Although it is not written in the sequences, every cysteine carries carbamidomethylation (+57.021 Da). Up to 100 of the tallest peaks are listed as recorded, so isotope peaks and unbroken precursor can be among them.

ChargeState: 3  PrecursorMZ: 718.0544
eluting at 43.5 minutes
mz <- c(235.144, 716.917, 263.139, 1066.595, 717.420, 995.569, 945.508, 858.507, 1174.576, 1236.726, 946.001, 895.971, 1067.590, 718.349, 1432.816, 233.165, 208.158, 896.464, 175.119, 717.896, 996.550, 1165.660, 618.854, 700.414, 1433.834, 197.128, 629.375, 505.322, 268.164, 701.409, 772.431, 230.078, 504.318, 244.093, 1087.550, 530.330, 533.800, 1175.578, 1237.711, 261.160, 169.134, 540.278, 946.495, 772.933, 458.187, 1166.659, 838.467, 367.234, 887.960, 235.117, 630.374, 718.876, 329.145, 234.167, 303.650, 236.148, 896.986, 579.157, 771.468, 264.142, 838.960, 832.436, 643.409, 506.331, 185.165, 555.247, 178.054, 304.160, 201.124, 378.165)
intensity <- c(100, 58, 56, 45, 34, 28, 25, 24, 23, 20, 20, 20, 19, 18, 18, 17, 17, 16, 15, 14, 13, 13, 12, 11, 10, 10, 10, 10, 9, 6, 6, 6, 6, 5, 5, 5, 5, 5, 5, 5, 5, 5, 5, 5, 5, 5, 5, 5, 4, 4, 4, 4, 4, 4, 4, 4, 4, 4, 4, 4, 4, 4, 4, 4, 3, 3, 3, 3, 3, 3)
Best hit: VYVDNEPVAVAHSQILLER (very high, 99%)
Molecular formula: C96H154N26O30
Calculated mass: 2151.1324 Da
Error: +4.2 ppm
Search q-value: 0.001
Source protein: Methyltransferase (RAM_02040, A0A9R0NQR2)
Neutral mass: 2151.141 Da
Specificity: one end was not made by the enzyme
Fragment annotation: 169.134 internal-PV-28, 175.119 y1, 197.128 internal-PV, 230.078 internal-DN, 235.144 a2, 236.148 a2 isotope, 244.093 internal-NE, 263.139 b2, 264.142 b2 isotope, 268.164 internal-PVA, 304.160 y2, 329.145 internal-VDN, 367.234 internal-PVAV, 378.165 internal-YVD, 458.187 internal-VDNE, 530.330 y4, 533.800 y9(2+), 618.854 y11(2+), 643.409 y5, 771.468 y6, 772.431 y14-18(2+), 772.933 y14-18(2+) isotope, 838.467 y15(2+), 858.507 y7, 895.971 y16(2+), 945.508 y17(2+), 995.569 y8, 1066.595 y9, 1067.590 y9 isotope, 1165.660 y10, 1166.659 y10 isotope, 1236.726 y11, 1432.816 y13

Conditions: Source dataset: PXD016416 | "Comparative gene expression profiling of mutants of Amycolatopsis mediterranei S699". Source organism: Amycolatopsis mediterranei S699. Cells lysed in SDS/DTT buffer with heat-freeze cycles and bead beating, acetone/TCA precipitation, trypsin digestion (in-solution or in-gel), nanoLC C18 reversed-phase with data-dependent MS/MS on an Orbitrap. Cleavage enzyme: trypsin. Run on Q Exactive.